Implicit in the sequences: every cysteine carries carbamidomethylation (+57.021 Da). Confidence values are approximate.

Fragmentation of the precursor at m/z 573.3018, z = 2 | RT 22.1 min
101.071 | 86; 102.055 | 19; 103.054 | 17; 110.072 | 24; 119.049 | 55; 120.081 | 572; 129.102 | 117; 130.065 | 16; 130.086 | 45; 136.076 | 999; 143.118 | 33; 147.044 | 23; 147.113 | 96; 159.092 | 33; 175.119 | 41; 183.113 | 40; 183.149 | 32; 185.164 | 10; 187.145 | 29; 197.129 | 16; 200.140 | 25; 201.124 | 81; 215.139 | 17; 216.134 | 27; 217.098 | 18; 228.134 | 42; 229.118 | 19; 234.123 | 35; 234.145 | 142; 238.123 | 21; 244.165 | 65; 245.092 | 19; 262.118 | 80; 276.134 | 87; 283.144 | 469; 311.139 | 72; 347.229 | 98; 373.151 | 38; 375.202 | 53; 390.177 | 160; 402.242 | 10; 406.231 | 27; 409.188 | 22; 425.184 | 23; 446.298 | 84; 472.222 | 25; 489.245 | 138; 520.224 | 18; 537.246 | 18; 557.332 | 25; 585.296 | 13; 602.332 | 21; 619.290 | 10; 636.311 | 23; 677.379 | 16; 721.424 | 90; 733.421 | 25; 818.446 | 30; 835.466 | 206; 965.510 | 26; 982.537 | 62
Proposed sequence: YFNFQVISK [0.99]
Modified residues: none; Formula: C56H80N12O14; Monoisotopic mass: 1144.5917 Da; Explained intensity: 85%; Bonds covered: 7 of 8; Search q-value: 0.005; Specificity: one end was not made by the enzyme
Assigned peaks: 101.071 [imm Q]; 120.081 [imm F]; 129.102 [y1-H2O]; 130.086 [y1-NH3]; 136.076 [imm Y]; 147.113 [y1]; 183.113 [IS-H2O internal]; 200.140 [QV-CO internal]; 201.124 [IS internal]; 215.139 [y4-NH3^2+]; 216.134 [y2-H2O]; 228.134 [QV internal]; 234.123 [FN-CO internal]; 234.145 [y2]; 262.118 [FN internal]; 276.134 [FQ internal]; 283.144 [a2]; 311.139 [b2]; 347.229 [y3]; 375.202 [FQV internal]; 390.177 [NFQ internal]; 409.188 [FNF internal]; 425.184 [b3]; 446.298 [y4]; 489.245 [NFQV internal]; 537.246 [FNFQ internal]; 557.332 [y5-NH3]; 721.424 [y6]; 818.446 [y7-NH3]; 835.466 [y7]; 965.510 [y8-NH3]; 982.537 [y8]

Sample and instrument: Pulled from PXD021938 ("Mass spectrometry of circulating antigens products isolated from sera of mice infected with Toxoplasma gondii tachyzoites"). The sample: organism: Mus musculus infected with Toxoplasma gondii; material: serum; treatment: infection with T. gondii RH tachyzoites; time: 60 h post-infection; extract: immunoprecipitation with anti-ESA mouse serum, SDS-PAGE. Proteins were digested with trypsin. Measurements were performed with Q Exactive HF as the instrument.